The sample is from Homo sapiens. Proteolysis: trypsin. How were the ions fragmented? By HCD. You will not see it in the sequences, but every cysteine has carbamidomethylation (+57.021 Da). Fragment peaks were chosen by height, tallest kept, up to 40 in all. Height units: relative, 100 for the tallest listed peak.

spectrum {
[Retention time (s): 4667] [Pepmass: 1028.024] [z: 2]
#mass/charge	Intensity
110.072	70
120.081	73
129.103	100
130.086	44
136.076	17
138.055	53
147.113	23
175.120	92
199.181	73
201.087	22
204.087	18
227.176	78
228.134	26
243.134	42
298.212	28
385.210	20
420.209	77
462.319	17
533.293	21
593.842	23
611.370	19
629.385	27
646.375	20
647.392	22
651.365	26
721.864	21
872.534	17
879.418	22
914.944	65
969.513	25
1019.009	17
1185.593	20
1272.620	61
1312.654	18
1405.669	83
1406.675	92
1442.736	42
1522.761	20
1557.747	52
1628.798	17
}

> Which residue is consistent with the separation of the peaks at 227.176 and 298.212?
A difference of 71.036 is observed; it matches alanine (A), residue mass 71.037.

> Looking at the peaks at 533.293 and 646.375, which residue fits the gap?
The residue mass of leucine or isoleucine (L/I) is 113.084, which matches the gap of 113.082.

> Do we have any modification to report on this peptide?
Yep: deamidation on N11.

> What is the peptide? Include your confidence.
#1 ILAEADGLSTN(deam)HWLIGTDK	0.99

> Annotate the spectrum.
Imm-H (110.072), y1-18 (129.103), y1-17 (130.086), y1 (147.113), a2 (199.181), int. AE (201.087), b2 (227.176), b3 (298.212), int. LAEA (385.210), y4 (420.209), y5 (533.293), y6 (646.375), y13^2 (721.864), y16^2 (879.418), y17^2 (914.944), y8 (969.513), precursor-18^2 (1019.009), y10 (1185.593), y11 (1272.620), y13 (1442.736), b14 (1522.761), y14 (1557.747), y15 (1628.798)